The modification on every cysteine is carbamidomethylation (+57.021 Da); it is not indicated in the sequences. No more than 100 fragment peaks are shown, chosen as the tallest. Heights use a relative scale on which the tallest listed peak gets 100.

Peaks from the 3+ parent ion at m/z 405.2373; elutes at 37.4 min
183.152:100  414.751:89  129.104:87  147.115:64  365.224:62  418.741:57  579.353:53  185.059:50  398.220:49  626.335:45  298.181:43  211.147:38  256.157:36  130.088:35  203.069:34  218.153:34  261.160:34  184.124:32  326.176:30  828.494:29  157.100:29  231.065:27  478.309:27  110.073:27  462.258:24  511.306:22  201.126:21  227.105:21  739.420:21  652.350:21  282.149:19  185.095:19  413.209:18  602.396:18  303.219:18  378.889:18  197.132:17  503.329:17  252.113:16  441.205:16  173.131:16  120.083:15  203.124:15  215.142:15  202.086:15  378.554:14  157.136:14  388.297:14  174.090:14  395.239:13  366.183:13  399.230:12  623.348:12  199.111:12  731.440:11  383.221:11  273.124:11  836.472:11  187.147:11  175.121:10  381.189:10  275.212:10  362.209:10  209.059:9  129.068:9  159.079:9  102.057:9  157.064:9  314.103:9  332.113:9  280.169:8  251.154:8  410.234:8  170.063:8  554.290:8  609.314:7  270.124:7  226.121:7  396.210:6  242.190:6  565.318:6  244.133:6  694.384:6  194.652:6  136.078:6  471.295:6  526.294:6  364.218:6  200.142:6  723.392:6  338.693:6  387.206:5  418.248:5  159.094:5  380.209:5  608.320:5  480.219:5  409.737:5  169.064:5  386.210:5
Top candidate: NSAIPEVDLKK
Match probability: 99%
Modified residues: none
Molecular formula: C53H92N14O18
Monoisotopic mass: 1212.6714 Da
Error: +15.4 ppm
Share of listed intensity explained: 26%
Bond coverage: 9 of 10
Protein match: 2,3,4,5-tetrahydropyridine-2,6-dicarboxylate N-acetyltransferase (dapD, A0A1D2KYQ9)
Taxon: Brochothrix thermosphacta
Measured neutral mass: 1212.690 Da
Residues the ladder does not order: N1-S2
Peak annotations: 414.75 -> y7(2+), 129.10 -> y1-H2O, 147.12 -> y1, 185.06 -> b2-NH3, 130.09 -> y1-NH3, 828.49 -> y7, 602.40 -> y5, 503.33 -> y4, 202.09 -> b2, 388.30 -> y3, 174.09 -> a2, 399.23 -> prec-H2O(3+), 731.44 -> y6, 273.12 -> b3, 275.21 -> y2, 102.06 -> immonium E, 194.65 -> y3(2+), 471.30 -> y8(2+), 386.21 -> b4

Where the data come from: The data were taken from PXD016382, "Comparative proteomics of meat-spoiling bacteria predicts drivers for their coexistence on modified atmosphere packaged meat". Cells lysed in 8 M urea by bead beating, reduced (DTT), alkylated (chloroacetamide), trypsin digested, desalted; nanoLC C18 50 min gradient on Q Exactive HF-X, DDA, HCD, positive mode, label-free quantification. The sample: material: bacterial cells; medium: meat simulation medium; time: exponential growth phase. Digest: trypsin. Instrument: Q Exactive HF-X (fragmentation by HCD).